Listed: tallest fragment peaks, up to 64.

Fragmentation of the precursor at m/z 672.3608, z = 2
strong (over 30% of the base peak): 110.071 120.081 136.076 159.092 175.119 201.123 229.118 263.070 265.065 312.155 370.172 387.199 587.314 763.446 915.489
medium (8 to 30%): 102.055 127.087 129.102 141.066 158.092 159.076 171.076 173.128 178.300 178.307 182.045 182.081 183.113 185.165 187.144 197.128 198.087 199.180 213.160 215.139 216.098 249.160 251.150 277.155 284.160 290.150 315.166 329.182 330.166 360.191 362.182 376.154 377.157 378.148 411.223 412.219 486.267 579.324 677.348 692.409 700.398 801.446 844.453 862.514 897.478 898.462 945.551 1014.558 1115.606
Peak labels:
mz,ion
175.119,y1 +R
387.199,y3 +PD
486.267,y4 +V
587.314,y5 +T
700.398,y6 +I
801.446,y7 +T
915.489,y8 +N
1014.558,y9 +V
1115.606,y10 +T
229.118,b2 +DL
330.166,b3 +T
158.092,y1-NH3
370.172,y3-NH3
897.478,y8-H2O
898.462,y8-NH3
312.155,b3-H2O
411.223,b4-H2O
201.123,a2
187.144,int(LT-CO)
197.128,int(VP)
198.087,int(NT-H2O)
215.139,int(LT)
216.098,int(NT)
315.166,int(TVN)
329.182,int(NTI)
Candidates, best first:
- DLTVNTITVPDR: 99%
Chemical formula: C57H98N16O21
Explained intensity: 48%
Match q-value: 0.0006
Precursor neutral mass: 1342.707 Da
Termini: one end was not made by the enzyme

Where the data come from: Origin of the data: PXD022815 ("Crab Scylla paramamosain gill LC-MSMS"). The sample originates from Scylla paramamosain. The proteins were cleaved with trypsin. Instrument used: Orbitrap Fusion Lumos. Fragmentation used: HCD.